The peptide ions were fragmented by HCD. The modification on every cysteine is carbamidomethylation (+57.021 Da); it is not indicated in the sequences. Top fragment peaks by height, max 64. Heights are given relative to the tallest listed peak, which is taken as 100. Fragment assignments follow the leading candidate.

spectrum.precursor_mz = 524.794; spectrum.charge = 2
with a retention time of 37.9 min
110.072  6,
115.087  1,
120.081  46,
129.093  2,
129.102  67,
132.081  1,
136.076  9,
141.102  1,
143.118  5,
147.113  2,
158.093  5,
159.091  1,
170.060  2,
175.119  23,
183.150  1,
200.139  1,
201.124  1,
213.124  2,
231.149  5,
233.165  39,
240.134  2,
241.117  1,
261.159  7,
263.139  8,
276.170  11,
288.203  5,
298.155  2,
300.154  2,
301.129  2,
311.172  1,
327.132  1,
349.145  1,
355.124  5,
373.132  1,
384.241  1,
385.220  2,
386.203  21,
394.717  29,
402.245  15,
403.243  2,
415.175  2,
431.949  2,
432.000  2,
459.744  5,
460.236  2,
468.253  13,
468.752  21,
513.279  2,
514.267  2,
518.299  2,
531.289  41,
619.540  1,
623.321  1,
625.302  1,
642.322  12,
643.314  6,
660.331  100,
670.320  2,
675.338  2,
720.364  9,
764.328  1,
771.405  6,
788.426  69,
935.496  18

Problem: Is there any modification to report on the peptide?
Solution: The answer is no.

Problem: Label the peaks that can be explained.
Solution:
m/z 660.331: y(5)+
m/z 788.426: y(6)+
m/z 120.081: imm. F
m/z 531.289: y(4)+
m/z 233.165: a(2)+
m/z 394.717: y(6)++
m/z 175.119: y(1)+
m/z 386.203: y(6)-NH3++
m/z 935.496: y(7)+
m/z 402.245: y(3)+
m/z 468.253: y(7)++
m/z 642.322: y(5)-H2O+
m/z 276.170: int(FK)
m/z 261.159: b(2)+
m/z 771.405: y(6)-NH3+
m/z 158.093: y(1)-NH3+
m/z 288.203: y(2)+
m/z 513.279: y(4)-H2O+
m/z 385.220: y(3)-NH3+
m/z 518.299: b(4)+
m/z 514.267: y(4)-NH3+

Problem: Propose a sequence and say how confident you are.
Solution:
1) IFKEENLR 0.99